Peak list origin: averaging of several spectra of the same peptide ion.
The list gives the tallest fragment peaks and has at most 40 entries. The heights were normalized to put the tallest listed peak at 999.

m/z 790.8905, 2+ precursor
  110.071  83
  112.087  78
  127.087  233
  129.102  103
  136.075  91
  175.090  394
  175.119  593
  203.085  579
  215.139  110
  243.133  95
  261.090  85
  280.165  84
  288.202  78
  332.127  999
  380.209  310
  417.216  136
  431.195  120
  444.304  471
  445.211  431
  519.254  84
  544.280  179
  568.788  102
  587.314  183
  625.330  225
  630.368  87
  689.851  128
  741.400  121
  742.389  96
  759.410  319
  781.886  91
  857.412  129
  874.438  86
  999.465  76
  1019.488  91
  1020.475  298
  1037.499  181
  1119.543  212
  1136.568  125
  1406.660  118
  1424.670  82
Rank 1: AMEIVYDEADLRR
Match probability: 99%
Not ruled out: none
PTMs: none
Matched intensity: 87%
Cleavages seen: 9 of 12
Source protein: Carbamoyl phosphate synthase large chain (carB, P00968)
Location: 724-736
Species: Escherichia coli
Stretches of unproven order: A1-M2, A9-D10, L11-R12
Peak annotations: 112.087: immonium R-17; 136.075: immonium Y; 175.090: a2; 175.119: y1; 203.085: b2; 215.139: int(EI-28); 243.133: int(EI); 261.090: int(ME); 332.127: b3; 380.209: y6^2; 417.216: a4; 444.304: y3; 445.211: b4; 519.254: y8^2; 544.280: b5; 568.788: y9^2; 625.330: y10^2; 630.368: y5; 689.851: y11^2; 741.400: y6-18; 742.389: y6-17; 759.410: y6; 781.886: precursor-18^2; 857.412: y7-17; 874.438: y7; 1019.488: y8-18; 1020.475: y8-17; 1037.499: y8; 1119.543: y9-17; 1136.568: y9; 1406.660: b12

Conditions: Sample species: Escherichia coli. Note that fragmentation was by HCD.